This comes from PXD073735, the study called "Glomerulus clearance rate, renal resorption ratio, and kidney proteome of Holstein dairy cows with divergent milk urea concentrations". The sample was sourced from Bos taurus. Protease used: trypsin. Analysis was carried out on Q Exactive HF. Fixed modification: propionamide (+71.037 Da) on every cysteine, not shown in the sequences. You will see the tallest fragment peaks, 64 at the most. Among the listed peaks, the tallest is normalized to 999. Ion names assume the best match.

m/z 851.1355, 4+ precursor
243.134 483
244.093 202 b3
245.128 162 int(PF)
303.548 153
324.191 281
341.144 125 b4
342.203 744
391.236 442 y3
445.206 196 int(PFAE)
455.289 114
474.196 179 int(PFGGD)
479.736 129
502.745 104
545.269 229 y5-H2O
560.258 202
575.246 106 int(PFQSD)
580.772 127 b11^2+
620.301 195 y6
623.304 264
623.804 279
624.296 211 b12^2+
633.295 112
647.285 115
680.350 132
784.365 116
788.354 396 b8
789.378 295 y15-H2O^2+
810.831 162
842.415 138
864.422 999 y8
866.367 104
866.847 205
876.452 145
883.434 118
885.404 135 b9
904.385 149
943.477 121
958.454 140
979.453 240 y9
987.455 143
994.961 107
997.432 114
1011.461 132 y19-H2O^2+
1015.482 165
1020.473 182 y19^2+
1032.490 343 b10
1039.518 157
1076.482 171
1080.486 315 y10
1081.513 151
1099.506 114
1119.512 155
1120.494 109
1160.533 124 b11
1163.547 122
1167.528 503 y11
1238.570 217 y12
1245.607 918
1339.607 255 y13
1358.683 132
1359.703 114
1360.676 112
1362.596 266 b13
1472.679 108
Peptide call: GADPFKGDPFQSDPFAEQQTASTDPFGGDPFK
ID confidence: 0.99
Mods: none
Monoisotopic mass: 3400.5160 Da
Precursor error: -0.9 ppm
Intensity explained: 47%
Bonds covered: 16 of 31
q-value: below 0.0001
Protein's organism: Bos taurus
Measured neutral mass: 3400.513 Da
Residues the ladder does not order: G1-D3, F5-D8, P14-Q19, P25-F26, G27-D29, P30-K32